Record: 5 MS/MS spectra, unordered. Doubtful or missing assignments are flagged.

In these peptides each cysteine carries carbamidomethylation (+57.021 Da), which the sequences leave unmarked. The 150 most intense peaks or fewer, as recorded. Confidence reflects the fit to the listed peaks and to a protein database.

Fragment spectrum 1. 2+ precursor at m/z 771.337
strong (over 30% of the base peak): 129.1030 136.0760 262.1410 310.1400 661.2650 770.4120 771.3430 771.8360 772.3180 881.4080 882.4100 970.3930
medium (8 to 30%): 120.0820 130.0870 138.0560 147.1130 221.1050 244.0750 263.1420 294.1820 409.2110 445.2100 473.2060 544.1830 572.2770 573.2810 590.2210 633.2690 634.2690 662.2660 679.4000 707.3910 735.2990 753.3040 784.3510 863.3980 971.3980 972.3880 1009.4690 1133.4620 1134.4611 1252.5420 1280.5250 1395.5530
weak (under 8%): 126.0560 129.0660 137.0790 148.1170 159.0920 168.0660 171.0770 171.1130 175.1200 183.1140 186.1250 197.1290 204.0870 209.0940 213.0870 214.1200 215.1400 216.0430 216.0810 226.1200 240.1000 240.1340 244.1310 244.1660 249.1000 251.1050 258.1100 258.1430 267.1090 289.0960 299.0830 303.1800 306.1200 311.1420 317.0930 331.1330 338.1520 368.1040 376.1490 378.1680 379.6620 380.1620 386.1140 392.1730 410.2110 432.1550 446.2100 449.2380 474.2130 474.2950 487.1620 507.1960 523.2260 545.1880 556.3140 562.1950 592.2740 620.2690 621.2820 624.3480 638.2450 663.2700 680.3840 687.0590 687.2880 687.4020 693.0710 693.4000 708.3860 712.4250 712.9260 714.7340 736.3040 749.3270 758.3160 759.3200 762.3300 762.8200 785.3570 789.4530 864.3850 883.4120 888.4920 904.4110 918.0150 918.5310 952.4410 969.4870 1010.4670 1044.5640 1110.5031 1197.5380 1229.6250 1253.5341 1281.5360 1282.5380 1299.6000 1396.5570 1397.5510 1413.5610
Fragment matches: 147.1130: y(1); 262.1410: y(2); 409.2110: y(3); 572.2770: y(4); 687.2880: y(5); 784.3510: y(6); 881.4080: y(7); 952.4410: y(8); 1009.4690: y(9); 1110.5031: y(10); 1197.5380: y(11); 432.1550: b(4); 590.2210: b(6); 661.2650: b(7); 758.3160: b(8); 970.3930: b(10); 1133.4620: b(11); 1280.5250: b(12); 1395.5530: b(13); 129.1030: y(1)-H2O; 130.0870: y(1)-NH3; 244.1310: y(2)-H2O; 863.3980: y(7)-H2O; 864.3850: y(7)-NH3; 244.0750: b(2)-H2O; 633.2690: a(7); 762.3300: p-H2O++; 762.8200: p-NH3++; 129.0660: internal GA; 171.0770: internal T[Dehydrated]S; 213.0870: internal PD; 226.1200: internal GAP; 310.1400: internal PPD; 311.1420: internal YF; 376.1490: internal PDY; 473.2060: internal PPDY; 620.2690: internal PPDYF; 638.2450: internal PDYFD; 735.2990: internal PPDYFD; 120.0820: imm. F; 136.0760: imm. Y; 137.0790: imm. Y M+1; 148.1170: y(1) M+1; 263.1420: y(2) M+1; 410.2110: y(3) M+1; 474.2130: internal PPDY M+1; 573.2810: y(4) M+1; 634.2690: a(7) M+1; 662.2660: b(7) M+1; 663.2700: b(7) M+2; 736.3040: internal PPDYFD M+1; 759.3200: b(8) M+1; 785.3570: y(6) M+1; 882.4100: y(7) M+1; 883.4120: y(7) M+2; 971.3980: b(10) M+1; 1010.4670: y(9) M+1; 1134.4611: b(11) M+1; 1281.5360: b(12) M+1; 1282.5380: b(12) M+2; 1396.5570: b(13) M+1; 1397.5510: b(13) M+2
Best hit: M[Oxidation]NT[Dehydrated]STGAPPDYFDK 70% or M[Oxidation]NTS[Dehydrated]TGAPPDYFDK 5% or anything else 25%

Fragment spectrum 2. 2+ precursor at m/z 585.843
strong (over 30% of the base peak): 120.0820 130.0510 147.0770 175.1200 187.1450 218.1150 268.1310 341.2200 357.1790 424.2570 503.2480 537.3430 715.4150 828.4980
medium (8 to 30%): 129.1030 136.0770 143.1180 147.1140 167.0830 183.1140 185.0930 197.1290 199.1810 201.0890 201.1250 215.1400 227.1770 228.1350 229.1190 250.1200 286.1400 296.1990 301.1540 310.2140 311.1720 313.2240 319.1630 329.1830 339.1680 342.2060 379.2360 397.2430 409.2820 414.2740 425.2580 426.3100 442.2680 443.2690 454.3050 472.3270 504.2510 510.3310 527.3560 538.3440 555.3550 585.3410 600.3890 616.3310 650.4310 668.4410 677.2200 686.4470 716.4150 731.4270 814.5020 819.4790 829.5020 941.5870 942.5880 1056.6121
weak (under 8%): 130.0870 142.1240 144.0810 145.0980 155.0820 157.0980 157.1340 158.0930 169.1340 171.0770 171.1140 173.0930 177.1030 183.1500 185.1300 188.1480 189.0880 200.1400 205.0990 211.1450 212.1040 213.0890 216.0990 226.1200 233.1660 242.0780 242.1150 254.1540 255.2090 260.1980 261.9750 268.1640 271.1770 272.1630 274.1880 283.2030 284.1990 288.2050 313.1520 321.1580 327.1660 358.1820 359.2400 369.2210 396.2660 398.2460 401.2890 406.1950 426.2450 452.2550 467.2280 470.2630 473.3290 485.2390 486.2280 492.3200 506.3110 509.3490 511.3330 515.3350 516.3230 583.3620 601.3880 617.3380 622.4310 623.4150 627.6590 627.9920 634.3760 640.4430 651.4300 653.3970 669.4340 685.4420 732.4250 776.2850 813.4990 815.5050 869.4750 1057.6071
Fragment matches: 147.0770: y(1); 218.1150: y(2); 319.1630: y(3); 406.1950: y(4); 503.2480: y(5); 616.3310: y(6); 215.1400: b(2); 272.1630: b(3); 329.1830: b(4); 442.2680: b(5); 555.3550: b(6); 668.4410: b(7); 130.0510: y(1)-NH3; 201.0890: y(2)-NH3; 301.1540: y(3)-H2O; 485.2390: y(5)-H2O; 197.1290: b(2)-H2O; 254.1540: b(3)-H2O; 311.1720: b(4)-H2O; 424.2570: b(5)-H2O; 537.3430: b(6)-H2O; 650.4310: b(7)-H2O; 187.1450: a(2); 414.2740: a(5); 527.3560: a(6); 640.4430: a(7); 143.1180: internal LG-CO; 145.0980: internal TA-CO; 155.0820: internal TA-H2O; 157.0980: internal PS-CO; 167.0830: internal PS-H2O; 171.0770: internal ST-H2O; 171.1140: internal LG; 173.0930: internal TA; 183.1500: internal LP-CO; 185.0930: internal PS; 189.0880: internal ST; 199.1810: internal IL-CO; 211.1450: internal LP; 227.1770: internal IL; 228.1350: internal LGG; 268.1310: internal PST-H2O; 284.1990: internal GIL; 286.1400: internal PST; 341.2200: internal LGGI; 357.1790: internal PSTA; 188.1480: a(2) M+1; 358.1820: internal PSTA M+1; 425.2580: b(5)-H2O M+1; 443.2690: b(5) M+1; 504.2510: y(5) M+1; 538.3440: b(6)-H2O M+1; 617.3380: y(6) M+1; 651.4300: b(7)-H2O M+1
Best hit: TLGGILLPSTAQ 99%

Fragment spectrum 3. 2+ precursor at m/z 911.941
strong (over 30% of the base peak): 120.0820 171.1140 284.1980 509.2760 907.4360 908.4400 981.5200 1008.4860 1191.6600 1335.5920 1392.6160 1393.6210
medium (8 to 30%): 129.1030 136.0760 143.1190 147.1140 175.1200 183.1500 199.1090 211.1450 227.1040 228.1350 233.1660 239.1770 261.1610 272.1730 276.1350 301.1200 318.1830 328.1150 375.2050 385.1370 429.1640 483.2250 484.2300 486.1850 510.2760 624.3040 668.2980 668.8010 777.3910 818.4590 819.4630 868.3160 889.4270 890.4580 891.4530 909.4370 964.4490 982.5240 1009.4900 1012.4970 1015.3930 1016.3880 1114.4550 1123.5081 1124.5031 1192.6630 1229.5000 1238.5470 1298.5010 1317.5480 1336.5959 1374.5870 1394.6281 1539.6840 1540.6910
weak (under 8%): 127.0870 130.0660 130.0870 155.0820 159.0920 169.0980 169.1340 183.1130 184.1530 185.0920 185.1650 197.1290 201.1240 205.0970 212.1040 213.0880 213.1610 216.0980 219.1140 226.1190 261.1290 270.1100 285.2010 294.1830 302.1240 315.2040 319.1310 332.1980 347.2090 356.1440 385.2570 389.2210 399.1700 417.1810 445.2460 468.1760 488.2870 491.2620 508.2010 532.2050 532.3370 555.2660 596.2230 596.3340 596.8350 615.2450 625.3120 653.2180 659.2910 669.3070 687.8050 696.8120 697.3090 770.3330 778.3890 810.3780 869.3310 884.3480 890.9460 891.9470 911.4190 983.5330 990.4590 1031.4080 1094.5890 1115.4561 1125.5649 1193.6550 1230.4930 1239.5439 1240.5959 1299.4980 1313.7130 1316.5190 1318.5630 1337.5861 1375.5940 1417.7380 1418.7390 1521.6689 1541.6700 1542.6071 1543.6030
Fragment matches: 147.1140: y(1); 294.1830: y(2); 509.2760: y(5); 624.3040: y(6); 810.3780: y(7); 907.4360: y(8); 1008.4860: y(9); 1123.5081: y(10); 1238.5470: y(11); 1335.5920: y(12); 668.2980: y(12)++; 1392.6160: y(13); 696.8120: y(13)++; 1539.6840: y(14); 171.1140: b(2); 284.1980: b(3); 488.2870: b(5); 129.1030: y(1)-H2O; 130.0870: y(1)-NH3; 491.2620: y(5)-H2O; 889.4270: y(8)-H2O; 659.2910: y(12)-H2O++; 1374.5870: y(13)-H2O; 687.8050: y(13)-H2O++; 1521.6689: y(14)-H2O; 143.1190: a(2); 127.0870: internal GP-CO; 155.0820: internal GP; 185.0920: internal PD-CO; 185.1650: internal VI-CO; 199.1090: internal TP; 205.0970: internal FG; 213.0880: internal PD; 213.1610: internal VI; 216.0980: internal GGT; 233.1660: internal IF-CO; 261.1610: internal IF; 270.1100: internal GPD; 318.1830: internal IFG; 328.1150: internal PDD; 385.1370: internal GPDD; 399.1700: internal PWD; 417.1810: internal FGPD; 429.1640: internal PDDT; 120.0820: imm. F; 159.0920: imm. W; 285.2010: b(3) M+1; 510.2760: y(5) M+1; 625.3120: y(6) M+1; 668.8010: y(12)++ M+1; 669.3070: y(12)++ M+2; 697.3090: y(13)++ M+1; 908.4400: y(8) M+1; 909.4370: y(8) M+2; 1009.4900: y(9) M+1; 1124.5031: y(10) M+1; 1239.5439: y(11) M+1; 1336.5959: y(12) M+1; 1375.5940: y(13)-H2O M+1; 1393.6210: y(13) M+1; 1394.6281: y(13) M+2; 1540.6910: y(14) M+1
Best hit: AVIFGPDDTPWDGGTFK 99%

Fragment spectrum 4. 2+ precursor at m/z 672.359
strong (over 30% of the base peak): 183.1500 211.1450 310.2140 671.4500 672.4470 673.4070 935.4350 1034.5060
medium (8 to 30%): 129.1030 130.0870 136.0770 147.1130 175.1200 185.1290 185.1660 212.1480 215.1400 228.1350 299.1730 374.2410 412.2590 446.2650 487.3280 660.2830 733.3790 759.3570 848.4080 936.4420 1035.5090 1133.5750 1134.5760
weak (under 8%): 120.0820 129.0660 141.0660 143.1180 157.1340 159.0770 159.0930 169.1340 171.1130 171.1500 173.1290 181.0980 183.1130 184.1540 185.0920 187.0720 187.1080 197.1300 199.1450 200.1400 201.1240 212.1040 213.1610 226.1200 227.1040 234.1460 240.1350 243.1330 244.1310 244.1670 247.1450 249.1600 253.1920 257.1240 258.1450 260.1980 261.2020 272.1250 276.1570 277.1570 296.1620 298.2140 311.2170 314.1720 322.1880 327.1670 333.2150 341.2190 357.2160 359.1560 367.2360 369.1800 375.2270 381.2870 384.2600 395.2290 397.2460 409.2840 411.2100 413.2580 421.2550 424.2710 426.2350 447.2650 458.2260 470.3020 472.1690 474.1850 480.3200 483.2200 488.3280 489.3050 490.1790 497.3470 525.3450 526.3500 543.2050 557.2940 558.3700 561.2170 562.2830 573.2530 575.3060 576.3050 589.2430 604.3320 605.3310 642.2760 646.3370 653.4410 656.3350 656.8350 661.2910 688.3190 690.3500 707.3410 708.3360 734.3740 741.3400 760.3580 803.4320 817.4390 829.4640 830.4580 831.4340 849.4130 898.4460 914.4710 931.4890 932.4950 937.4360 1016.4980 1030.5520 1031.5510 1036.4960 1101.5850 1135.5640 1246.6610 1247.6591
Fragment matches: 147.1130: y(1); 276.1570: y(2); 375.2270: y(3); 446.2650: y(4); 575.3060: y(5); 646.3370: y(6); 733.3790: y(7); 848.4080: y(8); 935.4350: y(9); 1034.5060: y(10); 1133.5750: y(11); 1246.6610: y(12); 211.1450: b(2); 310.2140: b(3); 409.2840: b(4); 898.4460: b(9); 129.1030: y(1)-H2O; 130.0870: y(1)-NH3; 258.1450: y(2)-H2O; 357.2160: y(3)-H2O; 557.2940: y(5)-H2O; 1016.4980: y(10)-H2O; 183.1500: a(2); 381.2870: a(4); 141.0660: internal SA-H2O; 143.1180: internal AV-CO; 159.0770: internal SA; 171.1130: internal AV; 171.1500: internal VV-CO; 185.1660: internal LV-CO; 187.1080: internal VS; 199.1450: internal VV; 213.1610: internal LV; 272.1250: internal AEA; 359.1560: internal SAEA; 184.1540: a(2) M+1; 212.1480: b(2) M+1; 311.2170: b(3) M+1; 447.2650: y(4) M+1; 576.3050: y(5) M+1; 849.4130: y(8) M+1; 936.4420: y(9) M+1; 1035.5090: y(10) M+1; 1134.5760: y(11) M+1; 1247.6591: y(12) M+1
Best hit: PLVVSDSAEAVEK 99%

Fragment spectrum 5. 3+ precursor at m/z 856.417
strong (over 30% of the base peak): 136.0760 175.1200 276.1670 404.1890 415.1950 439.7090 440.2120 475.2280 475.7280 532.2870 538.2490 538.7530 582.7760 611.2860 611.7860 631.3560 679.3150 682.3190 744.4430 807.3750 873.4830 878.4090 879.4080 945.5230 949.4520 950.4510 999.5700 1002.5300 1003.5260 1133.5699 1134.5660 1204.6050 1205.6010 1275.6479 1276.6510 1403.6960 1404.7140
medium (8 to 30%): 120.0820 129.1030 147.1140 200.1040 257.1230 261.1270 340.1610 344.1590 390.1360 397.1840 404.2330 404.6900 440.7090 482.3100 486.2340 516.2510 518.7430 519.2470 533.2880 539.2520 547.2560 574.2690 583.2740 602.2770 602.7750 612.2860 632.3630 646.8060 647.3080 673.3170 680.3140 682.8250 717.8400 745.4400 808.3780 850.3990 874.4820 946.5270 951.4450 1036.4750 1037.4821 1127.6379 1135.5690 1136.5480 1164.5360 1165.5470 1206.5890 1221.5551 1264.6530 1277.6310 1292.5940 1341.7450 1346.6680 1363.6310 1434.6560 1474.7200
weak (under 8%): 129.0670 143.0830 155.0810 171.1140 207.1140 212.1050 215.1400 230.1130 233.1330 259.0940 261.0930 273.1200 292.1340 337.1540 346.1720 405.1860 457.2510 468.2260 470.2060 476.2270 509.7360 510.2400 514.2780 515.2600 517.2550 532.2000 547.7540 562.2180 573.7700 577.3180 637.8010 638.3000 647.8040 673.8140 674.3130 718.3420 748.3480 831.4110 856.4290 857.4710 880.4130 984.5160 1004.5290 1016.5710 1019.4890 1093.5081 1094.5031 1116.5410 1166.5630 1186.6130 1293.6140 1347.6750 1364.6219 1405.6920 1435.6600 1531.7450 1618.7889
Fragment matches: 175.1200: y(1); 276.1670: y(2); 404.2330: y(3); 532.2870: y(4); 631.3560: y(5); 744.4430: y(6); 873.4830: y(7); 1002.5300: y(8); 1133.5699: y(9); 1204.6050: y(10); 1275.6479: y(11); 1346.6680: y(12); 1403.6960: y(13); 1474.7200: y(14); 1531.7450: y(15); 1618.7889: y(16); 415.1950: b(4); 516.2510: b(5); 679.3150: b(6); 807.3750: b(7); 878.4090: b(8); 949.4520: b(9); 1036.4750: b(10); 1093.5081: b(11); 1164.5360: b(12); 1221.5551: b(13); 1292.5940: b(14); 1363.6310: b(15); 1434.6560: b(16); 514.2780: y(4)-H2O; 515.2600: y(4)-NH3; 984.5160: y(8)-H2O; 1116.5410: y(9)-NH3; 1186.6130: y(10)-H2O; 397.1840: b(4)-H2O; 1136.5480: a(12); 850.3990: p-H2O+++; 129.0670: internal GA; 143.0830: internal AA; 200.1040: internal QA; 212.1050: internal QT-H2O; 230.1130: internal QT; 259.0940: internal EE; 261.0930: internal ME; 273.1200: internal SGAG; 390.1360: internal MEE; 136.0760: imm. Y; 517.2550: b(5) M+1; 533.2880: y(4) M+1; 632.3630: y(5) M+1; 680.3140: b(6) M+1; 745.4400: y(6) M+1; 808.3780: b(7) M+1; 874.4820: y(7) M+1; 879.4080: b(8) M+1; 880.4130: b(8) M+2; 950.4510: b(9) M+1; 1003.5260: y(8) M+1; 1004.5290: y(8) M+2; 1037.4821: b(10) M+1; 1094.5031: b(11) M+1; 1134.5660: y(9) M+1; 1135.5690: y(9) M+2; 1165.5470: b(12) M+1; 1205.6010: y(10) M+1; 1276.6510: y(11) M+1; 1347.6750: y(12) M+1; 1435.6600: b(16) M+1
Best hit: M[Oxidation]VVS[Dehydrated]TYQAASGAGAAAMEELVQQTR 60% or M[Oxidation]VVST[Dehydrated]YQAASGAGAAAMEELVQQTR 25% or anything else 15%

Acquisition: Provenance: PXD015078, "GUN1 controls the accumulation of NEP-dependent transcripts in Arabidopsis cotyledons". Species of origin: Arabidopsis thaliana. Protein digestion was performed with trypsin. Instrument: Q Exactive.